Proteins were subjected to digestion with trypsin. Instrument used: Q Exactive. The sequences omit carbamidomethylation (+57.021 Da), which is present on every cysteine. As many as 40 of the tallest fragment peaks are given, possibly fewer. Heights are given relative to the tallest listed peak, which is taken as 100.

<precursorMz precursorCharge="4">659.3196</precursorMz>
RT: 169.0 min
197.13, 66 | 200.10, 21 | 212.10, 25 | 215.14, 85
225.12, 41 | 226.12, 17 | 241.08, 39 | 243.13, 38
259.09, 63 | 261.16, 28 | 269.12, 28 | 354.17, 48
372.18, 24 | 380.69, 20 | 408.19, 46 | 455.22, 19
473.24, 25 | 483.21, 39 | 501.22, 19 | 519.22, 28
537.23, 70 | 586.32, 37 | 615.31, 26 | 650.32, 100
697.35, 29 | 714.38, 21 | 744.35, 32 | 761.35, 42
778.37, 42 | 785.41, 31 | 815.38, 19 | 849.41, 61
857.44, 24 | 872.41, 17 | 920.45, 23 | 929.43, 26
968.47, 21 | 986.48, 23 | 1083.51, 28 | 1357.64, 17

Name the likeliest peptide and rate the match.
ELEEISERLEEAGGATAAQIEM(ox)NK (confidence 0.99)

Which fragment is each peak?
  200.10 internal-AQ
  215.14 a2
  225.12 b2-H2O
  241.08 internal-EE-H2O
  243.13 b2
  259.09 internal-EE
  261.16 y2
  354.17 b3-H2O
  372.18 b3
  380.69 y6-H2O^2
  408.19 y3
  473.24 y4-CH4SO
  483.21 b4-H2O
  501.22 b4
  519.22 y4-H2O
  537.23 y4
  586.32 y5-CH4SO
  650.32 y5
  714.38 y6-CH4SO
  761.35 y6-NH3
  778.37 y6
  785.41 y7-CH4SO
  849.41 y7
  920.45 y8
  968.47 b8-H2O
  986.48 b8
  1357.64 b11

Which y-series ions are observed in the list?
y2, y3, y4, y5, y6, y7 and y8.

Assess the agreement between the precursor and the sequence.
The calculated m/z equals 659.3195; accordingly, the error equals +0.1 ppm.

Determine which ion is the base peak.
The peak at m/z 650.32 is y5: the last 5 residues (IEMNK), charge 1+.